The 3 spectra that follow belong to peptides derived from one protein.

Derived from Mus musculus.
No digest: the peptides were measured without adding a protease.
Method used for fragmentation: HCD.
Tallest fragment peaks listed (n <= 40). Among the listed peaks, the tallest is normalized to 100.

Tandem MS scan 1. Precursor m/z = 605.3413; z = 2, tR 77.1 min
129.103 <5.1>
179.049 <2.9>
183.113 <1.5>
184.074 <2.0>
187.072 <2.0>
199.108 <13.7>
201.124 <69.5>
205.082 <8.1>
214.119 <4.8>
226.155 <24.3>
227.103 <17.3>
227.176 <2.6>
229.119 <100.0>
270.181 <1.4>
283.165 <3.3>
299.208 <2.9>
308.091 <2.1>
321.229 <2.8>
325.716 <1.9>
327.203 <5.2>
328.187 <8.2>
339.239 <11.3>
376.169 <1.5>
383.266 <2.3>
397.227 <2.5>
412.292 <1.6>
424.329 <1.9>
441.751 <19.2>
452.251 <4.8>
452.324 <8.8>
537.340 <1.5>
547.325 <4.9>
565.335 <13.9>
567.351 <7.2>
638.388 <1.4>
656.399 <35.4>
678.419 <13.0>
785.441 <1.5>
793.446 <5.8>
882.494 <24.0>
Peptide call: DLVPEPKIIDA
Reliability: 99%
Fragment assignments:
* 205.082 = y2
* 656.399 = y6
* 785.441 = y7
* 882.494 = y8
* 441.751 = y8 2+
* 229.119 = b2
* 328.187 = b3
* 187.072 = y2-H2O
* 638.388 = y6-H2O
* 201.124 = a2
* 199.108 = int. PE-CO
* 226.155 = int. PK
* 227.103 = int. PE
* 227.176 = int. II
* 339.239 = int. PKI
* 452.251 = int. PEPK
* 452.324 = int. PKII
* 565.335 = int. PEPKI
* 567.351 = int. PKIID
* 678.419 = int. PEPKII

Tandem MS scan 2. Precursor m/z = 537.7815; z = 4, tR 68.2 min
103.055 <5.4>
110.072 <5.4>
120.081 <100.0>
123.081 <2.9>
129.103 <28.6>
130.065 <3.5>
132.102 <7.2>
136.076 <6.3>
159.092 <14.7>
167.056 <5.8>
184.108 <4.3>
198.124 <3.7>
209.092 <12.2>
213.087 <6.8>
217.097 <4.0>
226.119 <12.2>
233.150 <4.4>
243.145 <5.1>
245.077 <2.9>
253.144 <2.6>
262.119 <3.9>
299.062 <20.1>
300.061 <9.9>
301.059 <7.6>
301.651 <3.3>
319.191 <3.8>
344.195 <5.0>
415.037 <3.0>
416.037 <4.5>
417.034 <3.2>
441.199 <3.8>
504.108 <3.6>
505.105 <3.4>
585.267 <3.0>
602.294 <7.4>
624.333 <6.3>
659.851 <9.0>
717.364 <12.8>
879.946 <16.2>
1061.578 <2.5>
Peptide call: FNKPDIDAWELRKGMNTL
Reliability: 99%
Fragment assignments:
* 132.102 = y1
* 233.150 = y2
* 1061.578 = y9
* 624.333 = y10 2+
* 659.851 = y11 2+
* 717.364 = y12 2+
* 879.946 = y15 2+
* 262.119 = b2
* 602.294 = b5
* 301.651 = b5 2+
* 585.267 = b5-NH3
* 213.087 = int. PD
* 243.145 = int. NK
* 441.199 = int. PDID
* 120.081 = immonium F
* 159.092 = immonium W

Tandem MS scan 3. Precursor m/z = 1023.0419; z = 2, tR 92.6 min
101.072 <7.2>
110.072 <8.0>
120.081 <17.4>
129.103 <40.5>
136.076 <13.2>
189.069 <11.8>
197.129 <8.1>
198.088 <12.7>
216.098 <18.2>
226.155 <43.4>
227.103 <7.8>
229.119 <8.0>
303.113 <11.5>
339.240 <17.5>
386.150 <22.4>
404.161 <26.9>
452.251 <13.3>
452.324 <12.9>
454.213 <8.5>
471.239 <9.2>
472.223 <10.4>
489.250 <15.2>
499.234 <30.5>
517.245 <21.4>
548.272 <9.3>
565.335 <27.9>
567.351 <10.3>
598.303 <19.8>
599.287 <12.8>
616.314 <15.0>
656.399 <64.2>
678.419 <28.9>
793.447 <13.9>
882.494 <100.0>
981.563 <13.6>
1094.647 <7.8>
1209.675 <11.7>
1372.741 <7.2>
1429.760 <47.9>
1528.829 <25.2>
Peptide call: GMNTLVGYDLVPEPKIIDA
Reliability: 99%
Fragment assignments:
* 656.399 = y6
* 882.494 = y8
* 981.563 = y9
* 1094.647 = y10
* 1209.675 = y11
* 1372.741 = y12
* 1429.760 = y13
* 1528.829 = y14
* 189.069 = b2
* 303.113 = b3
* 404.161 = b4
* 517.245 = b5
* 616.314 = b6
* 386.150 = b4-H2O
* 499.234 = b5-H2O
* 598.303 = b6-H2O
* 599.287 = b6-NH3
* 489.250 = a5
* 197.129 = int. VP
* 198.088 = int. NT-H2O
* 216.098 = int. NT
* 226.155 = int. PK
* 227.103 = int. PE
* 229.119 = int. DL
* 339.240 = int. PKI
* 452.251 = int. PEPK
* 452.324 = int. PKII
* 565.335 = int. PEPKI
* 567.351 = int. PKIID
* 678.419 = int. PEPKII
* 136.076 = immonium Y

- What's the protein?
  Cytochrome c oxidase subunit 5A, mitochondrial (Cox5a, P12787).

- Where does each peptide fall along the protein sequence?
  FNKPDIDAWELRKGMNTL (56-73), GMNTLVGYDLVPEPKIIDA (69-87), DLVPEPKIIDA (77-87).

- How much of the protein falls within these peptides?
  The peptides cover 32 of the 146 residues, i.e. 22%.